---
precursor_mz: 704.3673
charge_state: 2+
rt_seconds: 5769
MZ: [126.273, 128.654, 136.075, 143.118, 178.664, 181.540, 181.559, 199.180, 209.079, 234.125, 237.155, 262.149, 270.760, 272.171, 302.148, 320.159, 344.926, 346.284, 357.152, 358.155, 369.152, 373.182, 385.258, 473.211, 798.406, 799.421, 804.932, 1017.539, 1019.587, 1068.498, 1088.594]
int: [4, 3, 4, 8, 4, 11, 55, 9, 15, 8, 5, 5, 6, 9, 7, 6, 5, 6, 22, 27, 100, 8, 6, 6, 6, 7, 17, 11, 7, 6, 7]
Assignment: AFTAFEEVQLPR (80%)
Peaks accounted for:
- y2, 272.171
- y3, 385.258
- y8, 1017.539
- y9, 1088.594
- b3, 320.159
- b3-H2O, 302.148
- b4-H2O, 373.182

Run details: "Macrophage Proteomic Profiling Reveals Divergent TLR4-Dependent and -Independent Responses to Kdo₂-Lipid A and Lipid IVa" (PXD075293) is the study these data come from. Material from Mus musculus was analysed. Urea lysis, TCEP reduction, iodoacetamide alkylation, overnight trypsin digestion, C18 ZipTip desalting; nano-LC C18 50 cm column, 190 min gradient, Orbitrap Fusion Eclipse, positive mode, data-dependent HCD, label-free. Digestion enzyme: trypsin. For these spectra the fragmentation method was HCD.